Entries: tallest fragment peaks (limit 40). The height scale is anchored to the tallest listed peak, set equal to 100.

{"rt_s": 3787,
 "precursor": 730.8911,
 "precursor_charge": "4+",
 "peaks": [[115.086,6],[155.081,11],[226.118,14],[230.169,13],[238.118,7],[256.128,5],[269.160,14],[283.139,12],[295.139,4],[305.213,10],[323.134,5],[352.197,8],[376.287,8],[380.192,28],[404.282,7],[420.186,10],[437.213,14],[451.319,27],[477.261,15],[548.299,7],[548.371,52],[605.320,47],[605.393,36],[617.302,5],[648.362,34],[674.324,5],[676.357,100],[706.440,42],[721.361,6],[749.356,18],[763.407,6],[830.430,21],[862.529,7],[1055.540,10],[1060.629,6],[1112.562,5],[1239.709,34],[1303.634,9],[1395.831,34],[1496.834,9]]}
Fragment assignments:
155.08 → int. PG
226.12 → int. PQ
238.12 → int. GPT-H2O
256.13 → int. GPT
283.14 → int. GPQ
305.21 → tag ion
380.19 → int. PGPQ
437.21 → int. PGPQG
451.32 → y1
477.26 → b2
548.30 → b3
548.37 → y2
605.32 → b4
605.39 → y3
648.36 → a5
676.36 → b5
706.44 → y4
830.43 → b7
862.53 → y6
1055.54 → b9
1060.63 → y8
1112.56 → b10
1496.83 → y13
ID: [+304.2071]-GDAGAPGPQGPSGAPGPQGPTGVTGPK[+304.2071], probability 0.99
Mods: a TMTpro tag on the N-terminus and a TMTpro tag on K27; Monoisotopic mass: 2919.5336 Da; Precursor error: +0.6 ppm; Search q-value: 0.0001; Protein: Collagen alpha-1(II) chain (Col2a1, P28481); Species: Mus musculus; Measured neutral mass: 2919.535 Da

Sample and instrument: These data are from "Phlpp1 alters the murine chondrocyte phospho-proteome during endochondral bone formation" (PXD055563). This one is from Mus musculus. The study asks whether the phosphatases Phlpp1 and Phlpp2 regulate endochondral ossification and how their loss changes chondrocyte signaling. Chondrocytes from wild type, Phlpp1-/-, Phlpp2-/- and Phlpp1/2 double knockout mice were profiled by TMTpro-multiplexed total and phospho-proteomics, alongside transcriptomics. Conditions of this sample: material: chondrocytes; extract: total protein (unenriched); fraction: 12. Peptides were generated by digestion with trypsin. The peptides were measured on Orbitrap Fusion Lumos.